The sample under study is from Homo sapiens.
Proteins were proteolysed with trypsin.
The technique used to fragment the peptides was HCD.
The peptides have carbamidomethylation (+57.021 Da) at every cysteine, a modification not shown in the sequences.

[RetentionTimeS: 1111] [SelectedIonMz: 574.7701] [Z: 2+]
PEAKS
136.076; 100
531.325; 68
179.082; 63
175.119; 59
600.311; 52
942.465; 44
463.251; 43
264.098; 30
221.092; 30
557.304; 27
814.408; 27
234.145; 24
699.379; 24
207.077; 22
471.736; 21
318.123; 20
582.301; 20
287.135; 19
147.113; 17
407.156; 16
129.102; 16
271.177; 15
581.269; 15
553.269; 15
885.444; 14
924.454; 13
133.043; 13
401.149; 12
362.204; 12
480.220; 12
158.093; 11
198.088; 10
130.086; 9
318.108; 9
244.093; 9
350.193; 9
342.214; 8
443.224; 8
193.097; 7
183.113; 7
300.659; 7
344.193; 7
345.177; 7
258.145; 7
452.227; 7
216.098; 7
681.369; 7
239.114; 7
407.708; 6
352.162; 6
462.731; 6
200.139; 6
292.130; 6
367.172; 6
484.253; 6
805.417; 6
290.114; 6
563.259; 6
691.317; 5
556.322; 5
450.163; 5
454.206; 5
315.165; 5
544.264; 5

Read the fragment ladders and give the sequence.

The precursor at m/z 574.7701, charge 2+, has a neutral mass of 1147.526 Da.

y ladder, starting at 19.018 for water plus a proton, read from the C-terminus:
y1 147.113: +128.095 = K
y2 234.145: +87.032 = S
y3 362.204: +128.059 = Q
y4 463.251: +101.047 = T
y5 600.311: +137.060 = H
y6 699.379: +99.068 = V
y7 814.408: +115.029 = D
y8 885.444: +71.036 = A
y9 942.465: +57.021 = G
From the end of the y ladder to the whole peptide (MH+): 206.07 = Y with the terminal +43.01

Reading the b ions from the N-terminus, with a proton (1.007) as the start:
b1 207.077: +206.070 = Y with the terminal +43.01
b2 264.098: +57.021 = G
b 450.163: +186.065 = tentatively W, or A + D, or E + G, order unknown

The peptide in the match is [Carbamyl]-YGADVHTQSK, at 1147.526 Da by calculation.

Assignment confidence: high
Ion assignments: 129.10 is y(1)-H2O; 130.09 is y(1)-NH3; 136.08 is Y immonium; 147.11 is y(1); 179.08 is a(1); 198.09 is internal-QS-H2O; 207.08 is b(1); 216.10 is internal-QS; 234.15 is y(2); 239.11 is internal-HT; 244.09 is internal-GAD; 264.10 is b(2); 300.66 is y(5) 2+; 344.19 is y(3)-H2O; 345.18 is y(3)-NH3; 350.19 is y(6) 2+; 352.16 is internal-DVH; 362.20 is y(3); 367.17 is internal-HTQ; 407.71 is y(7) 2+; 443.22 is y(8) 2+; 450.16 is b(4); 454.21 is internal-HTQS; 462.73 is y(9)-H2O 2+; 463.25 is y(4); 471.74 is y(9) 2+; 582.30 is y(5)-H2O; 600.31 is y(5); 681.37 is y(6)-H2O; 699.38 is y(6); 814.41 is y(7); 885.44 is y(8); 924.45 is y(9)-H2O; 942.47 is y(9)